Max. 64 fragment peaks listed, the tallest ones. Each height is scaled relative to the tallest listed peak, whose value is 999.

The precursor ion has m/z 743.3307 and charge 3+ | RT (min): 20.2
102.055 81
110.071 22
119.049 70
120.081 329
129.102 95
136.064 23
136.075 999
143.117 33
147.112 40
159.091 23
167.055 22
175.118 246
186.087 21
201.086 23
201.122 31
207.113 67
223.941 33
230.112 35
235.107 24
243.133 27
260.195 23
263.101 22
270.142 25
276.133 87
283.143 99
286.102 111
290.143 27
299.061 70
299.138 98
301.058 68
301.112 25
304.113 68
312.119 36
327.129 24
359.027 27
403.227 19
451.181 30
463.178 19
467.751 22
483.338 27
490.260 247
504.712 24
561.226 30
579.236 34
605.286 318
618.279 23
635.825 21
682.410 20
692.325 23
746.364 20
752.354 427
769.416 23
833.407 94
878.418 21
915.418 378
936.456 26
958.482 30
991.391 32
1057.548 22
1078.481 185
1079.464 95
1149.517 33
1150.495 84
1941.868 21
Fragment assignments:
175.118: y1 +R
290.143: y2 +D
403.227: y3 +I
490.260: y4 +S
605.286: y5 +D
752.354: y6 +F
915.418: y7 +Y
1078.481: y8 +Y
1149.517: y9 +A
304.113: b3 +SSE
451.181: b4 +F
579.236: b5 +Q
692.325: b6 +L
1079.464: b10
1150.495: b11 +A
286.102: b3-H2O
561.226: b5-H2O
991.391: b9-NH3
201.122: SI internal
207.113: AY-CO internal
230.112: SAA internal
235.107: AY internal
263.101: FD internal
276.133: FQ internal
102.055: imm. E
120.081: imm. F
136.075: imm. Y
Peptide call: SSEFQLNDSAAYYFDSIDR
Assignment confidence: firm
Alternatives: n/a
Mods: none
Calculated monoisotopic mass: 2226.9706 Da
Mass error: -0.1 ppm
Explained intensity: 75%
Backbone bonds with an ion: 13 of 18
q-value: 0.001
From protein: Guanine nucleotide-binding protein alpha-1 subunit (gpaA, P16894)
Taxon: Dictyostelium discoideum

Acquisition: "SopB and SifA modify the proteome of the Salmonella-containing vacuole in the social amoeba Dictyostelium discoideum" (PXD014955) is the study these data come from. Organisms in this study: Dictyostelium discoideum and Salmonella enterica subsp. enterica serovar Typhimurium str. 14028S. Vacuole-enriched fractions run on NuPAGE 4-12% gel, each lane cut into 10 slices, reduced, alkylated, in-gel trypsin digestion, C18 desalting; nano-LC (EASY-nLC 1000, 15 cm C18, 30 min gradient) on Q Exactive Plus, DDA top-10 HCD. Sample conditions: fraction: gel slice 7. Proteins were subjected to digestion with trypsin. Fragmentation technique: HCD.